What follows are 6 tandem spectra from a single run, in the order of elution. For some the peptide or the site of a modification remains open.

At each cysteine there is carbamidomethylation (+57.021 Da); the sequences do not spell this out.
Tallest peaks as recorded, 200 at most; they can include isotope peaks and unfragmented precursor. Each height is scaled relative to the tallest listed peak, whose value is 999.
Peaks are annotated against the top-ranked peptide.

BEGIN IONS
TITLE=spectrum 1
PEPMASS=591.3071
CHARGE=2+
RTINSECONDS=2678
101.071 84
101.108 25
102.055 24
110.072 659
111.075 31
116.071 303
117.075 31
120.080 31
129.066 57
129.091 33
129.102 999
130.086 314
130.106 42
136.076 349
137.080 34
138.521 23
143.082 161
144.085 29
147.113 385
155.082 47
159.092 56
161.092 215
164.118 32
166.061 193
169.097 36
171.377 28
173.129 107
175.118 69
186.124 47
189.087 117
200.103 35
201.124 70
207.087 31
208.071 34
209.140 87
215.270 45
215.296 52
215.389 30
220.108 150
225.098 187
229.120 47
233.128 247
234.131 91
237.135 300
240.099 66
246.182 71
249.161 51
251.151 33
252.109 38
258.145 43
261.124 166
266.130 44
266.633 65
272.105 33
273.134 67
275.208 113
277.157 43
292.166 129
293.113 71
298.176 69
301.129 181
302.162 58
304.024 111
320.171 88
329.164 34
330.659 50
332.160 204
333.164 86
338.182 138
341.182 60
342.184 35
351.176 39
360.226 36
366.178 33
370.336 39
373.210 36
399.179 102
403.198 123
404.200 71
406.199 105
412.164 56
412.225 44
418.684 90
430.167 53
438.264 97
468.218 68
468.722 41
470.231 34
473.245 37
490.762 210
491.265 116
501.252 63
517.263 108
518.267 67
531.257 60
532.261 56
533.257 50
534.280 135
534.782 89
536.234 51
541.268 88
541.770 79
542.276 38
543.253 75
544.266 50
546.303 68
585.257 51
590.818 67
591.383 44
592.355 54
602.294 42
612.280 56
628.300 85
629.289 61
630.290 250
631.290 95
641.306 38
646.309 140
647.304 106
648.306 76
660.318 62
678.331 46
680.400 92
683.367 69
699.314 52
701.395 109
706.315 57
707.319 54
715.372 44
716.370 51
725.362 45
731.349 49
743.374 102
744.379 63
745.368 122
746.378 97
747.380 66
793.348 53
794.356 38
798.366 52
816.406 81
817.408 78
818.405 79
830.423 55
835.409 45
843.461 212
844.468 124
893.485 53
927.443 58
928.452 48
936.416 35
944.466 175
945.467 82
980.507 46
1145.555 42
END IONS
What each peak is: 147.113 -> y(1) +K; 246.182 -> y(2) +V; 360.226 -> y(3) +N; 546.303 -> y(4) +W; 683.367 -> y(5) +H; 830.423 -> y(6) +F; 944.466 -> y(7) +N; 541.268 -> y(8)++ +H; 237.135 -> b(2) +VH; 351.176 -> b(3) +N; 468.218 -> b(7)++; 129.102 -> y(1)-H2O; 130.086 -> y(1)-NH3; 927.443 -> y(7)-NH3; 209.140 -> a(2); 399.179 -> internal HNF; 536.234 -> internal HNFH; 585.257 -> internal NFHW; 101.108 -> imm. K; 110.072 -> imm. H; 120.080 -> imm. F; 159.092 -> imm. W; 111.075 -> imm. H M+1; 130.106 -> y(1)-H2O M+1; 468.722 -> b(7)++ M+1; 541.770 -> y(8)++ M+1; 542.276 -> y(8)++ M+2; 928.452 -> y(7)-NH3 M+1; 945.467 -> y(7) M+1
What it could be: {"VHNFHWNVK at M+1": "strong"}
Modified residues: none
Cleavages seen: 8 of 8

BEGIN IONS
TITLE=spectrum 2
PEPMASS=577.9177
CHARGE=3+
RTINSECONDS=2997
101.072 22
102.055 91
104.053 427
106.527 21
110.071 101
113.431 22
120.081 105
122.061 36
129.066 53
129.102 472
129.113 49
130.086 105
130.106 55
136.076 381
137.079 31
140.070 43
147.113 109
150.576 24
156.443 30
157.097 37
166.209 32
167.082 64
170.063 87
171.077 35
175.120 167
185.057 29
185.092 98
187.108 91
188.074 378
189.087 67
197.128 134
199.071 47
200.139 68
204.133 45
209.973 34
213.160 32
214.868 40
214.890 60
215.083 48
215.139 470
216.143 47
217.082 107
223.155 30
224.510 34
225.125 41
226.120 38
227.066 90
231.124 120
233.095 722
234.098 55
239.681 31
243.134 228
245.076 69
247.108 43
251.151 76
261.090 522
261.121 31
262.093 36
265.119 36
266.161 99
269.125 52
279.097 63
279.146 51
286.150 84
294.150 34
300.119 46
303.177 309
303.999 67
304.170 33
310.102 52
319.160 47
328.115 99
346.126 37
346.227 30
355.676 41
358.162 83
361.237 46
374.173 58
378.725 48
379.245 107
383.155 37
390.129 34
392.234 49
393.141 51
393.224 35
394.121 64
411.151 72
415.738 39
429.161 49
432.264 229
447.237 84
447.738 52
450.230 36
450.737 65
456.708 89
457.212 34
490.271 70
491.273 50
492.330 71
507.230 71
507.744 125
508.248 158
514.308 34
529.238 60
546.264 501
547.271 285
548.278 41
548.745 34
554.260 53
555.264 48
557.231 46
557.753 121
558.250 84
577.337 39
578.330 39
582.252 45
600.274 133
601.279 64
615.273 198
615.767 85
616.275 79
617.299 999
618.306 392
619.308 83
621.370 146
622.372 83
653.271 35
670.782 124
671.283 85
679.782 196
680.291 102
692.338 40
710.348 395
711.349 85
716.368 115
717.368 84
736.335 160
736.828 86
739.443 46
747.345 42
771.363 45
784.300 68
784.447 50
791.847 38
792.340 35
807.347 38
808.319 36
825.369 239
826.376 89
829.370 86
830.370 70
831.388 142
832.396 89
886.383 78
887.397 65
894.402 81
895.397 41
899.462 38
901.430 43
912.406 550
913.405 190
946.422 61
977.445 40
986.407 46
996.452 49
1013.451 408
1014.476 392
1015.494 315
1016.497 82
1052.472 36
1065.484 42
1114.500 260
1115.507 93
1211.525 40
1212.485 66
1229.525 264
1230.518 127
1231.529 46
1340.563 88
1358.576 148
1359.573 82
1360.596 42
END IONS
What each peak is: no ion series assigned
What it could be: unidentified
A peptide near this m/z would explain some peaks: KHLLEYDDVANEQR, charge 3, m/z 577.29; its peaks: 175.120 -> y(1); 266.161 -> b(2); 303.177 -> y(2); 379.245 -> b(3); 492.330 -> b(4); 546.264 -> y(4); 617.299 -> y(5); 621.370 -> b(5); 716.368 -> y(6); 899.462 -> b(7); 946.422 -> y(8)

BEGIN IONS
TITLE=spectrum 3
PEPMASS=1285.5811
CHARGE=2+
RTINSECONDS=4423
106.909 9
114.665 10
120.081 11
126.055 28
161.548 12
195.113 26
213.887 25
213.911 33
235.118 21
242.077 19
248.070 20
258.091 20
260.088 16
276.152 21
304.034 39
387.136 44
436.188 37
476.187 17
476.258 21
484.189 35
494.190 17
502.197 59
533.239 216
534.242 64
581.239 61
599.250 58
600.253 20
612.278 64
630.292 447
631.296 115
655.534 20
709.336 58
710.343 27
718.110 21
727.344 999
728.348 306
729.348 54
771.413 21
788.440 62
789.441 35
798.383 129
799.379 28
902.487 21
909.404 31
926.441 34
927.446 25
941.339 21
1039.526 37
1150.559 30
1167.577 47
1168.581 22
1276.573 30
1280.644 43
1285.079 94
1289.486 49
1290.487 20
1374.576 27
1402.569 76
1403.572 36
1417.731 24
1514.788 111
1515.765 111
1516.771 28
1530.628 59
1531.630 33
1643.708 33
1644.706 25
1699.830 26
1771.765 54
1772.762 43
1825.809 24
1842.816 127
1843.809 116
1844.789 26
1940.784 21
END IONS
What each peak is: no ion series assigned
What it could be: not identified

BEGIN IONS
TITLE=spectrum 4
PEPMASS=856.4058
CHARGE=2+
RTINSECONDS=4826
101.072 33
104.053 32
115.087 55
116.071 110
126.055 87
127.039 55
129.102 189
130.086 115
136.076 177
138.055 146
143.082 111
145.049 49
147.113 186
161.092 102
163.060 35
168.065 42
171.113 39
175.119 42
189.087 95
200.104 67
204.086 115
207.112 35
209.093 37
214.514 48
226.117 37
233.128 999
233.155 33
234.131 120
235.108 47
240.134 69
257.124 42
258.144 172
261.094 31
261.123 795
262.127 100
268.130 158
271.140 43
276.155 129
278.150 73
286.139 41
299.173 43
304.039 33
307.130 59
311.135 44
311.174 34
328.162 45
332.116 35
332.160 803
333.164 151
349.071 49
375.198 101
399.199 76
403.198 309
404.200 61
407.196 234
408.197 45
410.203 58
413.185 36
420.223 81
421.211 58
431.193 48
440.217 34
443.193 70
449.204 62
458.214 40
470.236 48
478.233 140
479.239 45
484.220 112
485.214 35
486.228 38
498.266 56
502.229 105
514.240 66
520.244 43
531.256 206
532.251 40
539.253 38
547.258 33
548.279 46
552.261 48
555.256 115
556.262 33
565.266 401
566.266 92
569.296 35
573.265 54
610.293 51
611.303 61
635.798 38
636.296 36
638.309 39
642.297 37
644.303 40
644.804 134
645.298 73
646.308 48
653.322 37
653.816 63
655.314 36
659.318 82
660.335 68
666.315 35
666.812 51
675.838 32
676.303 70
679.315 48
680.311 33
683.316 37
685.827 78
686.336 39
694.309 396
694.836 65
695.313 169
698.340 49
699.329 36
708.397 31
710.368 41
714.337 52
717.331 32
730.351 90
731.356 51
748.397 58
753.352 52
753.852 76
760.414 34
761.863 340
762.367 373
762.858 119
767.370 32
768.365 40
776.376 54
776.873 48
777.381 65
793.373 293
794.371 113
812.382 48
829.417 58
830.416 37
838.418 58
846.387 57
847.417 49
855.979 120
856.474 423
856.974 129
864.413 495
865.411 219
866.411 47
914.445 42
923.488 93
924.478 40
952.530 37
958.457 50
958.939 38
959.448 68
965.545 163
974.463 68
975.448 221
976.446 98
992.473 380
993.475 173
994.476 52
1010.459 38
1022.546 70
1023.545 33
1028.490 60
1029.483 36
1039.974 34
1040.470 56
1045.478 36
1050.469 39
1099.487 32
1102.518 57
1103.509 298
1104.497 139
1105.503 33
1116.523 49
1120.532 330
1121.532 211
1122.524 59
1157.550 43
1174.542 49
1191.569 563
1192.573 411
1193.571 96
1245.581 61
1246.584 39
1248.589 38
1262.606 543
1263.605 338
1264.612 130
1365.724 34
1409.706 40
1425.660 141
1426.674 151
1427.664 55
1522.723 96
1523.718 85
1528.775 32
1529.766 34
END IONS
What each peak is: no ion series assigned
What it could be: unknown

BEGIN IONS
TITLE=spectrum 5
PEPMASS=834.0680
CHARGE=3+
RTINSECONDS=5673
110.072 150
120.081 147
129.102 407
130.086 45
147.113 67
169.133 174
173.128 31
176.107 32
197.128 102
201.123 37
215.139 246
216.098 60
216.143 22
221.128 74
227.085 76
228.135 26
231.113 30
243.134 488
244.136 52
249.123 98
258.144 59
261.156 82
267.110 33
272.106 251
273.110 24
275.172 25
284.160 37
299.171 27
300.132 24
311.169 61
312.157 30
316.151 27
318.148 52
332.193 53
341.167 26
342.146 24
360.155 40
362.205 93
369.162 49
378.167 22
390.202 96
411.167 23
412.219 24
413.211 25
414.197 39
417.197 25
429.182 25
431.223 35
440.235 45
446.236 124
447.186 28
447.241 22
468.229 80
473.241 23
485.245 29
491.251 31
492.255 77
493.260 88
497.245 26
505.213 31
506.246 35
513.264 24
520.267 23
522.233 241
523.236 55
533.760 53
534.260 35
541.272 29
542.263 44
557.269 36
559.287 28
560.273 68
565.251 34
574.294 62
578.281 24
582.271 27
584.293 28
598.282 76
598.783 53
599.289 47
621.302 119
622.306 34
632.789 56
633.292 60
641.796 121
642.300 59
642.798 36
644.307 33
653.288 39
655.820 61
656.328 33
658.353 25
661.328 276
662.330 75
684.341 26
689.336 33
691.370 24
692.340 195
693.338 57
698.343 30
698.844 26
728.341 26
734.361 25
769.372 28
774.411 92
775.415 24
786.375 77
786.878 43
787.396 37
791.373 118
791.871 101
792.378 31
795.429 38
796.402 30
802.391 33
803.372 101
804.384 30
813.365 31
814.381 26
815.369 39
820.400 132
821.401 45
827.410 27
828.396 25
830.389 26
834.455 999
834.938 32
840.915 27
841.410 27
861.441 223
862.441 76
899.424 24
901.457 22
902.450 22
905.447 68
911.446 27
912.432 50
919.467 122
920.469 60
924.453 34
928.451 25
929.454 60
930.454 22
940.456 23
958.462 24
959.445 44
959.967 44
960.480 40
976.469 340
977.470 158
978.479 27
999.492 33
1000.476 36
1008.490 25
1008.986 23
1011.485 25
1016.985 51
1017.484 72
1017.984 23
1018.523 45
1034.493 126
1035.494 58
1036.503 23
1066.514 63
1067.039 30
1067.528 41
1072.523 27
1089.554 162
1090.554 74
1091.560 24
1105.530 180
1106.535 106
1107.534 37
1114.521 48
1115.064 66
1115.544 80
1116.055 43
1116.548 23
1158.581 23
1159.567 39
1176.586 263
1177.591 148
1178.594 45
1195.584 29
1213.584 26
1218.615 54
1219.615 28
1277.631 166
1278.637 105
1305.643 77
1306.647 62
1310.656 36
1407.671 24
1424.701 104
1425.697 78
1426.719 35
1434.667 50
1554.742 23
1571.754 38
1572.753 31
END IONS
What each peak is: no ion series assigned
What it could be: unidentified

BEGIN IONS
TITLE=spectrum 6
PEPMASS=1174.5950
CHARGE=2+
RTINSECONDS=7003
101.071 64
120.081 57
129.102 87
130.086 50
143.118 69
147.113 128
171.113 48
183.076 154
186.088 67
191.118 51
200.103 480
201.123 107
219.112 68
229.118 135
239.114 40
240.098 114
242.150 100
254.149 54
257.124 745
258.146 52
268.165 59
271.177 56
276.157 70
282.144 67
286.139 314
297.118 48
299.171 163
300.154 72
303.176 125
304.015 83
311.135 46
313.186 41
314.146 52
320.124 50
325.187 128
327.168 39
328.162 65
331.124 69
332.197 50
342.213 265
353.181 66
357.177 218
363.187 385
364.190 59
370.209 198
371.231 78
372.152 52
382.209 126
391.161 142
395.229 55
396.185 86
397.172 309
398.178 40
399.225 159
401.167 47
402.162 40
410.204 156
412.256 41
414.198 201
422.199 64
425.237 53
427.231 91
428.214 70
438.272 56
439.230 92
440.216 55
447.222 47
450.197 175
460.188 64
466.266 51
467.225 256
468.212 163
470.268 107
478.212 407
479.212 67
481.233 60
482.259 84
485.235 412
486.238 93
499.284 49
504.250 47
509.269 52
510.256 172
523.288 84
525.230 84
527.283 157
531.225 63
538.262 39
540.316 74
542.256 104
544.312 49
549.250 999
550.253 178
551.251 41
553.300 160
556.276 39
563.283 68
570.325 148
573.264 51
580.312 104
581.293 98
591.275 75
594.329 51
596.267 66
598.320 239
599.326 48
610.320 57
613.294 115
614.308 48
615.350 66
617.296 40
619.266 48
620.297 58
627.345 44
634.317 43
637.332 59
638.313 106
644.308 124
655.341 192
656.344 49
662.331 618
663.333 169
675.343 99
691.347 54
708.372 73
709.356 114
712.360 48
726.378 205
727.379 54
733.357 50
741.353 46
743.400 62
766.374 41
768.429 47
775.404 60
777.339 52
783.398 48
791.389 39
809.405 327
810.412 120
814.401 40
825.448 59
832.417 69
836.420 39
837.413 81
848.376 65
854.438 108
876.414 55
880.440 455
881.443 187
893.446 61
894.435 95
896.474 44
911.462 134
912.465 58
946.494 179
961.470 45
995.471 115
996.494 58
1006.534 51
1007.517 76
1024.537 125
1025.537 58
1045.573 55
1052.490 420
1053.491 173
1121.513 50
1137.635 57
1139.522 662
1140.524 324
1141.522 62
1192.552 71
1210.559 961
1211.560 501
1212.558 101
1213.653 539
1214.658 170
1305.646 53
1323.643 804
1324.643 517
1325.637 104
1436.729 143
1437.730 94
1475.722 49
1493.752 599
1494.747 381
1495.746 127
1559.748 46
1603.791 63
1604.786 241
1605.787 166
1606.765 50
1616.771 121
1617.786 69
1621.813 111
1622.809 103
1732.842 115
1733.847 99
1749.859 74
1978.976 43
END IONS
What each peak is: no ion series assigned
What it could be: unidentified

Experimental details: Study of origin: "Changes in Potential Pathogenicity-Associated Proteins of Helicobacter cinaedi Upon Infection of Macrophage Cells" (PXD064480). Species: Helicobacter cinaedi CCUG 18818 = ATCC BAA-847. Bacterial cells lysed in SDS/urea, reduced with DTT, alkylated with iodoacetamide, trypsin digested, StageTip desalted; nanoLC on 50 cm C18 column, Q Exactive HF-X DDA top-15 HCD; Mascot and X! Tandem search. Conditions of this sample: strain: ATCC BAA-847. Digestion was done with trypsin.